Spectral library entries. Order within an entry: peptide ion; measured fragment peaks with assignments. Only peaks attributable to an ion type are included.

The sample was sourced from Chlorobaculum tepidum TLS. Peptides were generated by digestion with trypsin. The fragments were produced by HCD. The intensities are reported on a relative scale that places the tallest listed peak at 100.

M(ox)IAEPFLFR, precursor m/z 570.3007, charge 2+
879.472   100 <y7>; 679.392   91 <y5>; 233.131   74 <a2>; 233.164   29 <FL-CO internal>; 332.163   26 <b3>; 808.436   25 <y6>; 261.159   20 <FL internal>; 261.126   17 <b2>; 197.128   12 <b2-CH4SO>; 227.102   12 <EP internal>
199.107   10 <EP-CO internal>; 992.553   8 <y8>; 268.165   8 <b3-CH4SO>; 538.300   6 <p-CH4SO^2>; 397.207   5 <b4-CH4SO>; 662.364   5 <y5-NH3>; 435.270   5 <y3>; 582.338   5 <y4>; 461.207   4 <b4>
ID confidence: secure, 99%